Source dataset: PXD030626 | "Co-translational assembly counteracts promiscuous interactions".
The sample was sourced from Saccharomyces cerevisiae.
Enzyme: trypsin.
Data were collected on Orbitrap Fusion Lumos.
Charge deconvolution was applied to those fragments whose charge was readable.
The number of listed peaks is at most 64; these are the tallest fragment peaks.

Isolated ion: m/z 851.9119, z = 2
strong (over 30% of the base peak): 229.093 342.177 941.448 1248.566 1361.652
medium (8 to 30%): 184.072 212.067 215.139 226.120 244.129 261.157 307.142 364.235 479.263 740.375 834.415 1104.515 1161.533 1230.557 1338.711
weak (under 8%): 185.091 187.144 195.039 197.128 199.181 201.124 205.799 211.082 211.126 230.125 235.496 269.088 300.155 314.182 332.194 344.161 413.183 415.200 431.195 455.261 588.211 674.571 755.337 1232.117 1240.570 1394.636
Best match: NNLISGYGGSNFFANK (0.99)
Precursor mass error: -1.1 ppm
Matched intensity: 69%
Taxon: Saccharomyces cerevisiae
Observed mass: 1701.809 Da
Order taken from the database: G8-S10, N11-F12, N15-K16
Fragment matches:
m/z 1248.566: y12
m/z 229.093: b2
m/z 342.177: b3
m/z 1361.652: y13
m/z 941.448: y9
m/z 1161.533: y11
m/z 1104.515: y10
m/z 261.157: y2
m/z 212.067: b2-NH3
m/z 244.129: y2-NH3
m/z 740.375: y6
m/z 479.263: y4
m/z 1230.557: y12-H2O
m/z 332.194: y3
m/z 201.124: internal-IS
m/z 455.261: b4
m/z 314.182: a3
m/z 211.082: b2-H2O